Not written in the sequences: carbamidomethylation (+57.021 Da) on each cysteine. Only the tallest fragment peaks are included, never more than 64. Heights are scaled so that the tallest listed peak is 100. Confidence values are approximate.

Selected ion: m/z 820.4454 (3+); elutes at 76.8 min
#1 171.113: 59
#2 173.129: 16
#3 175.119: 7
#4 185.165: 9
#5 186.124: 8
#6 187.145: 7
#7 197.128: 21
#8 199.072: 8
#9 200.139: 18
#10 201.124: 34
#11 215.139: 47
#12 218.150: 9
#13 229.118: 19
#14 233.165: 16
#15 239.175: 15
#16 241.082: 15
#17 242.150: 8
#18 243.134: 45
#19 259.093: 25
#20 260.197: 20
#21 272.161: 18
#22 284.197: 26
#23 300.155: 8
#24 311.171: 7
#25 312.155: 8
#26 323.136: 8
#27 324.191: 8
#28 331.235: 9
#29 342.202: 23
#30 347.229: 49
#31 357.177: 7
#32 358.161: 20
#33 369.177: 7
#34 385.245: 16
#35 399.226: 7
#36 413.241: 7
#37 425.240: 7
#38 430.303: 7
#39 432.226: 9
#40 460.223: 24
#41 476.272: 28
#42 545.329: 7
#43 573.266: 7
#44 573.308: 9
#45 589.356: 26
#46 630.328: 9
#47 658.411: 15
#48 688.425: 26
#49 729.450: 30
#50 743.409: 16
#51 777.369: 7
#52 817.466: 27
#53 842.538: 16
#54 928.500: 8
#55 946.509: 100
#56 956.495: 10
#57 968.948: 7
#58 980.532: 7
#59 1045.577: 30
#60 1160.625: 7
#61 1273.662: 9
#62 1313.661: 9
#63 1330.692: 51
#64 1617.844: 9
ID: AVITGMGIVSSIGNNVEEVLESLK (firm, 99%)
Modifications: none
Formula: C106H183N27O37S
Theoretical neutral mass: 2458.2989 Da
Precursor error: +6.3 ppm
Bonds covered: 17 of 23
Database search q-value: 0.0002
Protein: 3-oxoacyl-[acyl-carrier-protein] synthase 1 (fabB, B6EIW2)
Neutral mass: 2458.314 Da
Residues whose order the peaks leave open: A1-V2, G5-M6, S10-I12, L23-K24
Assigned peaks: 171.113 is b2 | 173.129 is internal-SI-CO | 187.145 is internal-IT-CO | 197.128 is internal-IT-H2O | 201.124 is internal-SI | 215.139 is internal-IT | 229.118 is internal-VE | 241.082 is internal-EE-H2O | 243.134 is internal-LE | 259.093 is internal-EE | 260.197 is y2 | 272.161 is internal-ITG | 284.197 is b3 | 324.191 is internal-EVL-H2O | 342.202 is internal-EVL | 347.229 is y3 | 358.161 is internal-VEE | 385.245 is b4 | 476.272 is y4 | 573.308 is b6 | 589.356 is y5 | 630.328 is b7 | 688.425 is y6 | 743.409 is b8 | 817.466 is y7 | 928.500 is y8-H2O | 946.509 is y8 | 1045.577 is y9 | 1273.662 is y11 | 1313.661 is y12-NH3 | 1330.692 is y12 | 1617.844 is y15

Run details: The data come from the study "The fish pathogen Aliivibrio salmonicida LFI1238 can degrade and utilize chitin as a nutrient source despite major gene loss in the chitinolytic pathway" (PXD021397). organism=Aliivibrio salmonicida LFI1238. Sample details: strain: LFI1238; medium: minimal medium with 1% beta-chitin as sole carbon source; time: mid-exponential phase. Digestion: trypsin. Fragmentation: HCD; instrument: Q Exactive.